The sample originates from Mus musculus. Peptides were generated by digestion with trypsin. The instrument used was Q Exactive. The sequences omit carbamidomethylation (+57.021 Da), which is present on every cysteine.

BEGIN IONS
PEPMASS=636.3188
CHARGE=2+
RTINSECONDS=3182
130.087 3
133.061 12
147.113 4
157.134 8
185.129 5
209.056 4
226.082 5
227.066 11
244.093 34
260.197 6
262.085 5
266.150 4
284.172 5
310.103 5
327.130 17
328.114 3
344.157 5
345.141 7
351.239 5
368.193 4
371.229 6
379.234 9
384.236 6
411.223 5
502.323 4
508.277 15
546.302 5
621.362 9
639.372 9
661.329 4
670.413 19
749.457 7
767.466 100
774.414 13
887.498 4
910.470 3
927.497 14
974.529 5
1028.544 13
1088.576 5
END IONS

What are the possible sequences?
  DQTCPPAIELK, probability 0.99

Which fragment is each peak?
130.087 is y1-17, 147.113 is y1, 157.134 is AI-28 internal, 185.129 is AI internal, 226.082 is b2-18, 227.066 is b2-17, 244.093 is b2, 260.197 is y2, 262.085 is TC internal, 266.150 is PPA internal, 327.130 is b3-18, 328.114 is b3-17, 345.141 is b3, 371.229 is y3-18, 379.234 is PPAI internal, 384.236 is y7^2, 411.223 is PAIE internal, 502.323 is y4, 508.277 is PPAIE internal, 621.362 is PPAIEL internal, 670.413 is y6, 749.457 is y7-18, 767.466 is y7, 910.470 is y8-17, 927.497 is y8, 1028.544 is y9

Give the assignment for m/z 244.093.
At m/z 244.093 the ion is b2, which denotes the first 2 residues (DQ), charge 1+.